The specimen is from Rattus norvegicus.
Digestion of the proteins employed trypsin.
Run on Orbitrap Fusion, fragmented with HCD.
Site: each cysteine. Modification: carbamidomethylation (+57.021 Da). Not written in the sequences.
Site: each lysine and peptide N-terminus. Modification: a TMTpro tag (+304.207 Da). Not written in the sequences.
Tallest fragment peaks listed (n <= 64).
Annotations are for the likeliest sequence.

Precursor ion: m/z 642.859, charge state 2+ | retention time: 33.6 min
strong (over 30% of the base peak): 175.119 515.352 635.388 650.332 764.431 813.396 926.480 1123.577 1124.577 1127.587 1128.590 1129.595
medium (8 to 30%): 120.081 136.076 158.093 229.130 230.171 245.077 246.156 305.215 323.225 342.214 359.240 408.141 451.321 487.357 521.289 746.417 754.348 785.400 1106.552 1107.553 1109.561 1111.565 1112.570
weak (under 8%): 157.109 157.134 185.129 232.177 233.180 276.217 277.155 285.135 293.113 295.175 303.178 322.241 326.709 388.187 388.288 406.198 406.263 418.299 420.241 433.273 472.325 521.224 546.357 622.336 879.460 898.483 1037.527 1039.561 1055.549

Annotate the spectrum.
mz,ion
175.12,y(1) +R
246.16,y(2) +A
359.24,y(3) +L
472.33,y(4) +L
635.39,y(5) +Y
764.43,y(6) +E
879.46,y(7) +D
406.26,b(1) +T
521.29,b(2) +D
650.33,b(3) +E
813.40,b(4) +Y
926.48,b(5) +L
1039.56,b(6) +L
157.11,y(1)-H2O
158.09,y(1)-NH3
229.13,y(2)-NH3
342.21,y(3)-NH3
746.42,y(6)-H2O
622.34,a(3)
785.40,a(4)
898.48,a(5)
157.13,internal-LA-CO
185.13,internal-LA
245.08,internal-DE
277.16,internal-YL
293.11,internal-EY
388.19,internal-EYL-H2O
406.20,internal-EYL
408.14,internal-DEY
521.22,internal-DEYL
136.08,imm. Y
305.22,cleaved tag

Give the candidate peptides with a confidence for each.
TDEYLLAR
Estimated probability: 0.99

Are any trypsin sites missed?
No.